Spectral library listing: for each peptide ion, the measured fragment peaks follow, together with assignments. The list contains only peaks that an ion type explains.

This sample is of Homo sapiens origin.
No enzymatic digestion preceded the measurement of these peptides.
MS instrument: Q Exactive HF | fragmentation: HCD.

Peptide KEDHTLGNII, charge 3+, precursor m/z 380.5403
84.045	2	immonium E-H2O
84.081	9	immonium K-NH3
86.097	100	immonium L/I
87.056	3	immonium N
102.056	2	immonium E
110.072	7	immonium H
132.102	27	y(1)
285.156	1	int. LGN
297.631	2	b(5)-NH3(2+)
306.144	2	b(5)(2+)
353.681	3	b(6)-H2O(2+)
362.685	2	b(6)(2+)
382.191	2	b(7)-H2O(2+)
391.195	5	b(7)(2+)
439.213	3	b(8)-H2O(2+)
439.704	8	b(8)-NH3(2+)
448.217	14	b(8)(2+)
496.245	3	b(9)-NH3(2+)
510.232	3	b(4)
593.271	2	b(5)-H2O
611.280	3	b(5)
724.366	2	b(6)
781.385	3	b(7)
877.417	2	b(8)-H2O
878.405	2	b(8)-NH3
895.428	9	b(8)
Match confidence: 99%

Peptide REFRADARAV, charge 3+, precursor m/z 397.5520
84.045	12	immonium E-H2O
102.055	19	immonium E
112.087	19	immonium R-NH3
118.087	17	y(1)
120.081	38	immonium F
189.124	14	y(2)
258.156	12	a(2)
286.152	68	b(2)
295.165	17	b(4)(2+)
379.684	12	b(6)-NH3(2+)
388.196	100	b(6)(2+)
391.877	50	parent-NH3(3+)
405.226	17	a(3)
416.263	79	y(4)
423.715	12	b(7)(2+)
433.220	45	b(3)
453.252	49	y(8)(2+)
493.251	55	b(8)-NH3(2+)
517.774	26	y(9)(2+)
528.770	24	b(9)-NH3(2+)
572.296	13	b(4)-NH3
602.326	24	y(6)
Match confidence: 99%

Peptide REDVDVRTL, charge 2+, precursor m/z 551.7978
84.045	4	immonium E-H2O
86.097	17	immonium L/I
102.056	5	immonium E
112.088	2	immonium R-NH3
132.102	7	y(1)
215.140	2	y(2)-H2O
233.150	6	y(2)
256.177	3	int. VR
286.151	3	b(2)
357.226	2	int. VRT
372.225	2	y(3)-NH3
384.153	2	b(3)-NH3
401.179	15	b(3)
435.726	12	b(7)(2+)
470.309	2	y(4)-H2O
471.292	2	y(4)-NH3
472.252	3	a(4)
486.248	2	b(8)(2+)
488.320	100	y(4)
500.247	3	b(4)
542.792	7	parent-H2O(2+)
543.285	25	parent-NH3(2+)
598.247	11	b(5)-NH3
603.350	2	y(5)
615.274	98	b(5)
702.416	8	y(6)
714.342	4	b(6)
817.440	4	y(7)
853.420	5	b(7)-NH3
946.484	4	y(8)
Match confidence: 99%